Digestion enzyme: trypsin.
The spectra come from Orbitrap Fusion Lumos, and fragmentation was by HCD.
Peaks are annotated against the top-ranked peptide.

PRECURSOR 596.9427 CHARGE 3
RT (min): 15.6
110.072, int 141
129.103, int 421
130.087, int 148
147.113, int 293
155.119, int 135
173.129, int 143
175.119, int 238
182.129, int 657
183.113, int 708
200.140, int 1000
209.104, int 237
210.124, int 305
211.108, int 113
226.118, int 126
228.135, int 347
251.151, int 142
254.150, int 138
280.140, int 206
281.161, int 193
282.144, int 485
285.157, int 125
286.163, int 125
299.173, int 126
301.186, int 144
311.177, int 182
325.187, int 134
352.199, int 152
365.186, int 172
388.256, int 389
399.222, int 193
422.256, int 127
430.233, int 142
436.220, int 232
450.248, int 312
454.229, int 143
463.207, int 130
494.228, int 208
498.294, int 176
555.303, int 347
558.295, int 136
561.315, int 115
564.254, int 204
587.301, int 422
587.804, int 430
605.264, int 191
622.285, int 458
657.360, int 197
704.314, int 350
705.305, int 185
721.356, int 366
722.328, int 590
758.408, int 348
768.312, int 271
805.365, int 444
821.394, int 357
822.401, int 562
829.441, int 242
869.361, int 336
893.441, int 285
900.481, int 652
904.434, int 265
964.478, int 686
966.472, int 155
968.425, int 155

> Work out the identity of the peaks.
722.33 (b7); 805.37 (y7-CH4SO); 821.39 (b8); 704.31 (b7-H2O); 869.36 (y7); 768.31 (y6); 904.43 (y8-CH4SO); 175.12 (y1); 564.25 (y4); 705.31 (b7-NH3); 968.43 (y8); 251.15 (b2); 110.07 (imm H); 463.21 (y3)

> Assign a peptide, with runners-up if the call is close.
IHGNDQGVVTGM[Oxidation]TC[Carbamidomethyl]QR
How sure: almost certain
Probably co-isolated: QVAATVQEM[Oxidation]AK, 2+, precursor 596.30. Ions: 147.11 (y1); 228.14 (b2); 299.17 (b3); 365.19 (y3); 494.23 (y4); 622.29 (y5); 721.36 (y6); 822.40 (y7); 893.44 (y8); 964.48 (y9)